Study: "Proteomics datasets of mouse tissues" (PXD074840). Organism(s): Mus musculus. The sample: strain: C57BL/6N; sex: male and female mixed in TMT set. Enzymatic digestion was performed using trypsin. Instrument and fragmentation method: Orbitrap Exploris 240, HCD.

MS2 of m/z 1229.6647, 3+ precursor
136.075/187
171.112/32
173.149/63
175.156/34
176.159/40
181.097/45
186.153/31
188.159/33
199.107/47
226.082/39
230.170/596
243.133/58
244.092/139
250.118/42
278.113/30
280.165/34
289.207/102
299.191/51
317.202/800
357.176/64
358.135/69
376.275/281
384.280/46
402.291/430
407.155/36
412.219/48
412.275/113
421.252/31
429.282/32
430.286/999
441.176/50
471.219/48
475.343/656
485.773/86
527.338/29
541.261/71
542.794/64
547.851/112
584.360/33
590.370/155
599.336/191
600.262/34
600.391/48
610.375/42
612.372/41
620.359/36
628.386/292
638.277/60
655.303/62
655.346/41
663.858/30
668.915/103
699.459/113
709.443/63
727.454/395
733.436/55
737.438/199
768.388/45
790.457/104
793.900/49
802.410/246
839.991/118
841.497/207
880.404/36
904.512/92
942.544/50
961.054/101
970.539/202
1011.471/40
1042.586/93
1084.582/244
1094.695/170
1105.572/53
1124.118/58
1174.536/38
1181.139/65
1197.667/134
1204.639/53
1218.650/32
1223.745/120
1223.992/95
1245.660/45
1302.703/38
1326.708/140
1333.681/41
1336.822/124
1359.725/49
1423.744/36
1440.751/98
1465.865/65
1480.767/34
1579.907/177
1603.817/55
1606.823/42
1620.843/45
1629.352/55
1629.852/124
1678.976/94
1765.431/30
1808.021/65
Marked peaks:
376.275 y(1)
475.343 y(2)
590.370 y(3)
737.438 y(4)
1094.695 y(5)
547.851 y(5)(2+)
1223.745 y(6)
612.372 y(6)(2+)
1336.822 y(7)
668.915 y(7)(2+)
1465.865 y(8)
733.436 y(8)(2+)
1579.907 y(9)
790.457 y(9)(2+)
1678.976 y(10)
839.991 y(10)(2+)
1808.021 y(11)
904.512 y(11)(2+)
961.054 y(12)(2+)
1042.586 y(13)(2+)
1124.118 y(14)(2+)
1181.139 y(15)(2+)
1245.660 y(16)(2+)
1423.744 y(19)(2+)
1480.767 y(20)(2+)
1629.352 y(23)(2+)
317.202 b(1)
430.286 b(2)
527.338 b(3)
628.386 b(4)
727.454 b(5)
841.497 b(6)
970.539 b(7)
1084.582 b(8)
1197.667 b(9)
1326.708 b(10)
1440.751 b(11)
1603.817 b(12)
1606.823 b(23)(2+)
1620.843 y(23)-NH3(2+)
412.275 b(2)-H2O
610.375 b(4)-H2O
709.443 b(5)-H2O
289.207 a(1)
402.291 a(2)
600.391 a(4)
699.459 a(5)
942.544 a(7)
1223.992 parent-NH3(3+)
171.112 int PT-CO
181.097 int PT-H2O
199.107 int PT
226.082 int NE-H2O
243.133 int LE
244.092 int NE
250.118 int NY-CO
278.113 int NY
357.176 int ENL
358.135 int NEN
407.155 int ENY
412.219 int PTVN
441.176 int NYY
471.219 int NENL
541.261 int PTVNE
620.359 int K(tmt)FD
655.303 int PTVNEN
136.075 immonium Y
230.170 cleaved tag
1629.852 y(23)(2+) isotope
Interpretation: (tmt)-SIPTVNENLENYYLEVNELEK(tmt)FDVK(tmt)
How sure: 99%
Also possible: none close
Formula: C159[13C]12H267N34[15N]3O52
Theoretical neutral mass: 3685.9699 Da
Error: +0.6 ppm
Matched intensity: 85%
Bonds covered: 24 of 24
Protein: Lumican (Lum, P51885)